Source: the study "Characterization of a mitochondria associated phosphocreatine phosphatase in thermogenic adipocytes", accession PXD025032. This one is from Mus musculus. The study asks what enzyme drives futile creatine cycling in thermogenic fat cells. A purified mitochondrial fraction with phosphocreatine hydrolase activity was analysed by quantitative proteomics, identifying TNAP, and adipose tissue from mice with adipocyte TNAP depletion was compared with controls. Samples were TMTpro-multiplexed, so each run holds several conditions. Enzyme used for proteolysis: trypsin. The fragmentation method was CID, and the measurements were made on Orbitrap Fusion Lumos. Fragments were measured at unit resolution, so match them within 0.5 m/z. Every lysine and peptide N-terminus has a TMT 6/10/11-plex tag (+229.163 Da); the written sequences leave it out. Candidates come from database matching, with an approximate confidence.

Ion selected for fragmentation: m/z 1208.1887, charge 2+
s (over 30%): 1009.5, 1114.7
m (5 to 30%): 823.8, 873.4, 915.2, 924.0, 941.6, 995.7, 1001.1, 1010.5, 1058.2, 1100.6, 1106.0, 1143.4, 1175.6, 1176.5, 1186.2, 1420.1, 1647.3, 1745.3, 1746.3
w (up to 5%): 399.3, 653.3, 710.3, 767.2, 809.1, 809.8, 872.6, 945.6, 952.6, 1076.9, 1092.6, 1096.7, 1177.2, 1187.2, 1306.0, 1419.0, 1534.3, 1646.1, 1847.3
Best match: SISKAMVENGGLVTGNPLGI
ID confidence: fairly high
Chemical formula: C100[13C]8H185N25[15N]2O32S; Explained intensity: 43%; Bonds covered: 8 of 19; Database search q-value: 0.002; Species: Mus musculus; Neutral mass: 2414.363 Da
Fragment annotation: 399.3 (y4+), 767.2 (b11++), 823.8 (b12++), 873.4 (b13++), 924.0 (b14++), 945.6 (b5+), 1009.5 (b16++), 1076.9 (b6+), 1419.0 (b9+), 1646.1 (b12+), 1745.3 (b13+)